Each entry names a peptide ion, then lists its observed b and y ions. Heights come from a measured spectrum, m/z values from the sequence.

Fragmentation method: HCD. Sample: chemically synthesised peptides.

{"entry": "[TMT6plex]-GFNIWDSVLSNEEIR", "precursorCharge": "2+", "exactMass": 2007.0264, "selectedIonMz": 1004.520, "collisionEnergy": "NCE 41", "mz": [175.119, 287.192, 288.203, 417.246, 434.260, 546.288, 548.303, 661.387, 747.363, 847.466, 860.447, 959.516, 962.493, 1046.548, 1049.525, 1148.594, 1161.575, 1261.678, 1347.654], "rel": [73, 56, 72, 20, 41, 7, 100, 42, 8, 7, 6, 4, 22, 39, 14, 6, 6, 1, 4], "ann": ["y1", "b1", "y2", "y3", "b2", "y4", "b3", "b4", "y6", "b5", "y7", "y8", "b6", "y9", "b7", "b8", "y10", "b9", "y11"]}

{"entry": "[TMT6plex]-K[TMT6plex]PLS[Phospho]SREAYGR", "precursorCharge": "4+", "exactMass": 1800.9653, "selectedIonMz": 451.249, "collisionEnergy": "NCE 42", "mz": [175.119, 232.140, 294.218, 342.744, 376.196, 395.204, 399.286, 419.712, 466.241, 587.428, 595.283], "rel": [66, 36, 100, 7, 9, 61, 14, 29, 85, 14, 70], "ann": ["y1", "y2", "b1++", "b2++", "y6++", "y3", "b3++", "y7++", "y4", "b1", "y5"]}

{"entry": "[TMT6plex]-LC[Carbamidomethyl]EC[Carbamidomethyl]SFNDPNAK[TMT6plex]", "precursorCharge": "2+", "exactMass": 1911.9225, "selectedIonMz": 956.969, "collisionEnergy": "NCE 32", "mz": [343.254, 376.276, 447.313, 503.285, 561.356, 632.328, 658.409, 773.435, 792.358, 879.390, 887.478, 1026.459, 1034.547, 1121.579, 1140.502, 1255.528, 1281.609, 1410.652, 1466.624, 1537.661, 1570.683], "rel": [11, 14, 9, 7, 3, 9, 100, 5, 6, 7, 4, 5, 3, 3, 7, 63, 3, 2, 3, 2, 4], "ann": ["b1", "y1", "y2", "b2", "y3", "b3", "y4", "y5", "b4", "b5", "y6", "b6", "y7", "y8", "b7", "b8", "y9", "y10", "b10", "b11", "y11"]}

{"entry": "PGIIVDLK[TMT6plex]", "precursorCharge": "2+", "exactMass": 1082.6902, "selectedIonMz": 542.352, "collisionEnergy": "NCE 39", "mz": [155.081, 268.166, 376.276, 381.250, 480.318, 489.360, 595.345, 604.387, 703.455, 816.539, 929.623, 986.645], "rel": [100, 94, 39, 19, 2, 65, 2, 58, 57, 25, 2, 5], "ann": ["b2", "b3", "y1", "b4", "b5", "y2", "b6", "y3", "y4", "y5", "y6", "y7"]}

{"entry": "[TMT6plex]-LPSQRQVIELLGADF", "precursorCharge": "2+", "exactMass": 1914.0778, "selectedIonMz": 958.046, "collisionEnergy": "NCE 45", "mz": [166.086, 281.113, 343.254, 440.307, 519.817, 527.339, 576.359, 640.880, 655.398, 697.422, 811.499, 1280.752], "rel": [29, 19, 100, 6, 12, 18, 18, 44, 21, 10, 8, 11], "ann": ["y1", "y2", "b1", "b2", "b7++", "b3", "b8++", "b9++", "b4", "b10++", "b5", "b9"]}

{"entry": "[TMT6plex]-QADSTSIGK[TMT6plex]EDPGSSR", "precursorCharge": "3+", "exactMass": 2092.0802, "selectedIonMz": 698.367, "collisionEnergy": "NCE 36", "mz": [175.119, 262.151, 358.229, 429.266, 503.257, 544.293, 673.888, 732.373, 738.409, 775.405, 795.922, 819.405, 868.437, 916.476, 932.489, 959.992], "rel": [4, 3, 4, 1, 82, 7, 2, 1, 3, 6, 100, 2, 3, 2, 3, 3], "ann": ["y1", "y2", "b1", "b2", "y5", "b3", "b9++", "b5", "b10++", "y13++", "b11++", "b6", "y15++", "b14++", "b7", "b15++"]}

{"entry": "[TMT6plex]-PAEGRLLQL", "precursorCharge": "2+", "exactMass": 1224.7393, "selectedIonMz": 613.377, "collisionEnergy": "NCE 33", "mz": [132.102, 260.160, 370.716, 373.245, 398.260, 427.258, 483.800, 486.329, 527.303, 547.830, 584.324, 699.451, 740.425, 828.494, 899.531, 966.593], "rel": [5, 28, 37, 5, 18, 15, 32, 2, 59, 100, 5, 52, 2, 16, 16, 5], "ann": ["y1", "y2", "b5++", "y3", "b2", "b6++", "b7++", "y4", "b3", "b8++", "b4", "y6", "b5", "y7", "y8", "b7"]}

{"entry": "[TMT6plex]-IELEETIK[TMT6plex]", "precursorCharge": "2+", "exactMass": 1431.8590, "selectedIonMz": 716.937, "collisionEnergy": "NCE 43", "mz": [343.254, 376.276, 472.297, 489.360, 585.381, 590.407, 714.424, 719.450, 843.466, 848.493, 944.514, 961.577, 1057.598, 1090.619], "rel": [64, 88, 100, 31, 34, 32, 42, 20, 37, 15, 21, 12, 4, 11], "ann": ["b1", "y1", "b2", "y2", "b3", "y3", "b4", "y4", "b5", "y5", "b6", "y6", "b7", "y7"]}

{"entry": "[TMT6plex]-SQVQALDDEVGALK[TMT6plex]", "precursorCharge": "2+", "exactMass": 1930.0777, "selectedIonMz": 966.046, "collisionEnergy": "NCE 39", "mz": [317.202, 376.276, 445.261, 489.360, 544.329, 560.397, 617.418, 672.388, 716.487, 743.425, 845.529, 856.509, 960.556, 971.536, 1075.583, 1086.563, 1188.667, 1215.605, 1259.704, 1314.674, 1371.695, 1387.763, 1442.732, 1486.831, 1555.817], "rel": [48, 97, 100, 43, 55, 20, 52, 58, 19, 37, 21, 16, 17, 21, 13, 24, 11, 18, 11, 7, 7, 5, 5, 3, 2], "ann": ["b1", "y1", "b2", "y2", "b3", "y3", "y4", "b4", "y5", "b5", "y6", "b6", "y7", "b7", "y8", "b8", "y9", "b9", "y10", "b10", "b11", "y11", "b12", "y12", "b13"]}

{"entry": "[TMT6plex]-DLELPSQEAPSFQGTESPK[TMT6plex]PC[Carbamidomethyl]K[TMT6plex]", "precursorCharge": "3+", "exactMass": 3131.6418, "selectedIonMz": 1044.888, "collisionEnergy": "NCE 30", "mz": [345.197, 376.276, 458.281, 536.306, 544.339, 587.324, 587.855, 633.359, 652.376, 700.408, 702.900, 731.410, 795.440, 797.461, 868.974, 884.493, 912.490, 961.016, 990.617, 996.535, 1012.551, 1061.056, 1087.670, 1125.085, 1141.594, 1168.601, 1174.702, 1212.631, 1217.128, 1250.652, 1273.670, 1303.744, 1338.191, 1394.733, 1396.716, 1404.792, 1461.814, 1543.784, 1589.872, 1671.843, 1736.941, 1823.973, 1921.025, 1958.954], "rel": [16, 10, 13, 2, 22, 66, 28, 45, 6, 100, 4, 12, 9, 3, 10, 9, 2, 50, 4, 20, 11, 7, 29, 2, 30, 3, 19, 48, 35, 10, 8, 8, 2, 3, 4, 4, 17, 3, 6, 2, 3, 2, 11, 3], "ann": ["b1", "y1", "b2", "y2", "y5++", "b3", "y6++", "y3", "y7++", "b4", "y8++", "y9++", "y10++", "b5", "y11++", "b6", "y12++", "y13++", "y4", "y14++", "b7", "y15++", "y5", "y16++", "b8", "y17++", "y6", "b9", "y18++", "b19++", "y19++", "y7", "y20++", "y21++", "b11", "y8", "y9", "b12", "y10", "b13", "y11", "y12", "y13", "b16"]}